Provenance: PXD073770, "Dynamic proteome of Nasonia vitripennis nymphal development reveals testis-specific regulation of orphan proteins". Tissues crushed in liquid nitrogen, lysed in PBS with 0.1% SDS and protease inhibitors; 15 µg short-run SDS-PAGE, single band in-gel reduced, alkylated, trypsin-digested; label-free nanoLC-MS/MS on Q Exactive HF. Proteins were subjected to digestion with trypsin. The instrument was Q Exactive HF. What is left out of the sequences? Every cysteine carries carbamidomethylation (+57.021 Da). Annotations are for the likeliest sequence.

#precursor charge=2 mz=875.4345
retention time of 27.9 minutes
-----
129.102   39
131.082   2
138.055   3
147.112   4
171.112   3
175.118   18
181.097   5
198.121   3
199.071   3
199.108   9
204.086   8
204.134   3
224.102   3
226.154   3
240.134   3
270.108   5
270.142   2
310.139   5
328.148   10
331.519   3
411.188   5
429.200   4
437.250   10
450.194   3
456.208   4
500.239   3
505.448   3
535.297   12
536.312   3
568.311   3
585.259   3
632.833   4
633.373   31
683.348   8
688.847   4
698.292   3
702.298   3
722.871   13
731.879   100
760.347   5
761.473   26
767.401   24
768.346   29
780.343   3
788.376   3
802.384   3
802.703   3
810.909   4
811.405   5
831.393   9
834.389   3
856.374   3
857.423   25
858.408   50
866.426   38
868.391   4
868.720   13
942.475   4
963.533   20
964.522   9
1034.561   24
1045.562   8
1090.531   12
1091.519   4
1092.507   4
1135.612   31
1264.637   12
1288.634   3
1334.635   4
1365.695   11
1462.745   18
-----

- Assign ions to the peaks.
  m/z 175.118: y1 +R
m/z 437.250: y3 +YV
m/z 536.312: y4 +V
m/z 633.373: y5 +P
m/z 761.473: y6 +K
m/z 963.533: y8 +SD
m/z 1034.561: y9 +A
m/z 1135.612: y10 +T
m/z 568.311: y10++
m/z 1264.637: y11 +E
m/z 632.833: y11++
m/z 1365.695: y12 +T
m/z 683.348: y12++
m/z 1462.745: y13 +P
m/z 731.879: y13++
m/z 767.401: y14++ +A
m/z 810.909: y15++ +S
m/z 788.376: b15++
m/z 722.871: y13-H2O++
m/z 199.071: b2-H2O
m/z 270.108: b3-H2O
m/z 698.292: b7-H2O
m/z 856.374: b9-H2O
m/z 866.426: parent-H2O++
m/z 171.112: PT-CO internal
m/z 181.097: PT-H2O internal
m/z 199.108: PT internal
m/z 226.154: KP internal
m/z 270.142: APT internal
m/z 310.139: PTE-H2O internal
m/z 328.148: PTE internal
m/z 429.200: PTET internal
m/z 811.405: y15++ iso1

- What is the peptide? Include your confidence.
  1. ESAPTETASDKPVYVR (very strong)

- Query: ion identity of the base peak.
  The identity of the m/z 731.879 peak is y13++: the last 13 residues (PTETASDKPVYVR), charge 2+.

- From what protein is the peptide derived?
  Ubiquitin fusion degradation protein 1 homolog (A0A7M7G7C0), residues 232 to 247.

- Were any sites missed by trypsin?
  None.

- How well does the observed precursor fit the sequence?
  The m/z should be 875.4363 in theory, so the error is -2.1 ppm.